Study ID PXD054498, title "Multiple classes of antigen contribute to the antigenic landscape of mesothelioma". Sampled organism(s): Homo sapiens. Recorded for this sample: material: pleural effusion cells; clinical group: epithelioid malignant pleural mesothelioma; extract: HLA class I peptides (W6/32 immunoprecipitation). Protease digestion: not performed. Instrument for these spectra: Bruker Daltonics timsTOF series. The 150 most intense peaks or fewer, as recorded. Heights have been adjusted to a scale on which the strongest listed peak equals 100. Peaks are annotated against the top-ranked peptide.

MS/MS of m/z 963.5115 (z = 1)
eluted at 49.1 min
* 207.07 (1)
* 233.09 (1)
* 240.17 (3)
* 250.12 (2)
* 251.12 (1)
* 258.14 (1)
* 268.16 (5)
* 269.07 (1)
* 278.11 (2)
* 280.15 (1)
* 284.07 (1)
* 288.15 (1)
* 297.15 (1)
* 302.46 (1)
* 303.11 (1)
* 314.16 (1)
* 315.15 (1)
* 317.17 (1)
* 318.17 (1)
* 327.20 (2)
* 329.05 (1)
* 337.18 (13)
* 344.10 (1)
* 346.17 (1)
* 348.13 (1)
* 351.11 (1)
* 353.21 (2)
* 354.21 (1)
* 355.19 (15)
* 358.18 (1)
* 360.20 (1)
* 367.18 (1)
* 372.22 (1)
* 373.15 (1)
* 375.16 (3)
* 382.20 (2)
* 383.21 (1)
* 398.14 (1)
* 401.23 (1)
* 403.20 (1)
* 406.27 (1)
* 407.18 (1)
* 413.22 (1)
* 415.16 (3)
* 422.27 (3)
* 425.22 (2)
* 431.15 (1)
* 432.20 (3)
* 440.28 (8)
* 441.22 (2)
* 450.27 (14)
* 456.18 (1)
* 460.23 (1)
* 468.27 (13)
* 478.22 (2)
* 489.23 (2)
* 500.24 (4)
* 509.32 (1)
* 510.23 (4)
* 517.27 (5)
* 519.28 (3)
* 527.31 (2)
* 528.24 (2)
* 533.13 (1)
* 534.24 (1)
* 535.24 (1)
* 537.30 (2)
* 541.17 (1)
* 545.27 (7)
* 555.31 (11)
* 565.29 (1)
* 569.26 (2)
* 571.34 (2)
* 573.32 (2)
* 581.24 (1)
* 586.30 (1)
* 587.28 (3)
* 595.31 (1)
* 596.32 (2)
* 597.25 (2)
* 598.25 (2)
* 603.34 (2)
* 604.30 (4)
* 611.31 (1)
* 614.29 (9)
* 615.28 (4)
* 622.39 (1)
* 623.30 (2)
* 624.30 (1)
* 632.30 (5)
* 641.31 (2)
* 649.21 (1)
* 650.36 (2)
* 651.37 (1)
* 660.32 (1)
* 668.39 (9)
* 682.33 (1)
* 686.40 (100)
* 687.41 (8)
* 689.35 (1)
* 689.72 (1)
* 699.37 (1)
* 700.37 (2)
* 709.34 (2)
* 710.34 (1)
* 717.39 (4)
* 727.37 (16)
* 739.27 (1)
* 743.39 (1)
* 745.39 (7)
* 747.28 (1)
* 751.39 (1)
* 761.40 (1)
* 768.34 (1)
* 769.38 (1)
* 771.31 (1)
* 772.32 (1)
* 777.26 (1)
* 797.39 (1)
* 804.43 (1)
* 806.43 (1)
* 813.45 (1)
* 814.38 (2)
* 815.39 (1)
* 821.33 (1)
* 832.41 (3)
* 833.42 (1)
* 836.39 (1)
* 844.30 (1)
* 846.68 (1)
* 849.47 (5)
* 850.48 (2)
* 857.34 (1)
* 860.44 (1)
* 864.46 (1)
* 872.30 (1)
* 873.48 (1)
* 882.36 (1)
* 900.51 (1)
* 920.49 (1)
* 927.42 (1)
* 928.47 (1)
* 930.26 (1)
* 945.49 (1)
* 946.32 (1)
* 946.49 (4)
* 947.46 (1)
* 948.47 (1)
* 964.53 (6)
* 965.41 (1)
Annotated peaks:
* 686.40 = y7
* 849.47 = y8 +Y
* 278.11 = b2 +NY
* 375.16 = b3 +P
* 545.27 = b5 +GL
* 632.30 = b6 +S
* 745.39 = b7 +I
* 832.41 = b8 +S
* 401.23 = y4-18
* 571.34 = y6-18
* 668.39 = y7-18
* 415.16 = b4-17
* 528.24 = b5-17
* 614.29 = b6-18
* 615.28 = b6-17
* 727.37 = b7-18
* 814.38 = b8-18
* 250.12 = a2
* 517.27 = a5
* 604.30 = a6
* 717.39 = a7
* 804.43 = a8
* 945.49 = precursor-18
* 946.49 = precursor-17
* 268.16 = int PGL
* 288.15 = int SIS
* 355.19 = int PGLS
* 468.27 = int PGLSI
* 555.31 = int PGLSIS
* 251.12 = a2 13C
* 687.41 = y7 13C
* 815.39 = b8-18 13C
* 833.42 = b8 13C
* 850.48 = y8 13C
Top candidate: NYPGLSISL [near certain, 99%]
Modifications: none | Formula: C44H70N10O14 | Calculated monoisotopic mass: 962.5073 Da | Error: -3.2 ppm | Intensity explained: 61% | Bond coverage: 7 of 8 | Source protein: Delta(3,5)-Delta(2,4)-dienoyl-CoA isomerase, mitochondrial (ECH1, Q13011) | Position in protein: 23-31 | Protein's organism: Homo sapiens | Neutral mass: 962.504 Da | Residues whose order the peaks leave open: G4-L5